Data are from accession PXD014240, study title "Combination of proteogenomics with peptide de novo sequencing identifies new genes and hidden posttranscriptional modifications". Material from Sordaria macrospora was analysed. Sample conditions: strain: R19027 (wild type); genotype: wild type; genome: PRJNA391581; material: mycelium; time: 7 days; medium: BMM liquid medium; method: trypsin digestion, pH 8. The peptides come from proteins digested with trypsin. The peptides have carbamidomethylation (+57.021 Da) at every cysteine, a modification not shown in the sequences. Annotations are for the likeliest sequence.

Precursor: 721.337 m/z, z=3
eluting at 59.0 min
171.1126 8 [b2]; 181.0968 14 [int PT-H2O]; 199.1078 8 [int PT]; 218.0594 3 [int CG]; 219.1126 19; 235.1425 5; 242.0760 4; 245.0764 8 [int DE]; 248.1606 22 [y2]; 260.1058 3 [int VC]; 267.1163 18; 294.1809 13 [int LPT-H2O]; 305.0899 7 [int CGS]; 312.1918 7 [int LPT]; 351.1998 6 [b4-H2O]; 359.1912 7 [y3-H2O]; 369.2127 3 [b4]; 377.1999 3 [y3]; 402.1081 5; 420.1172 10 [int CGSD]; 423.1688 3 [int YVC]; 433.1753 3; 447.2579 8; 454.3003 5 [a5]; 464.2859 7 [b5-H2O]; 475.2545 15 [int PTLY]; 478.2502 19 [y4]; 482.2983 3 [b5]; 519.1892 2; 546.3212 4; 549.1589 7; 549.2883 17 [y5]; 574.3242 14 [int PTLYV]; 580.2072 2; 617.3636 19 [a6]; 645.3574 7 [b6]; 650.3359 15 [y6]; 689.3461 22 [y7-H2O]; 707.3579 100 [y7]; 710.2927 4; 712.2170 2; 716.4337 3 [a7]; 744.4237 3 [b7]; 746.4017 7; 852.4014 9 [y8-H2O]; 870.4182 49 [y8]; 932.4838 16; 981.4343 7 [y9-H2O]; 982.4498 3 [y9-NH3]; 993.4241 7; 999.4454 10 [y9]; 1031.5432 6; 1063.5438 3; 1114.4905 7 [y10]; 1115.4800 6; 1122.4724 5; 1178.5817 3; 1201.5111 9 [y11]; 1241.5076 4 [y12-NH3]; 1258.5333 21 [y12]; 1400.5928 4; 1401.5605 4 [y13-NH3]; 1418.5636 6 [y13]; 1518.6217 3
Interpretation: GLPTLYVCGSDEYGTATETK, probability 99%
Modifications: only the fixed ones | Calculated monoisotopic mass: 2160.9885 Da | Share of listed intensity explained: 78% | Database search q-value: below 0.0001 | Source protein: methionine--tRNA ligase (SMACR_05195, A0A8S8ZUZ7) | Organism: Sordaria macrospora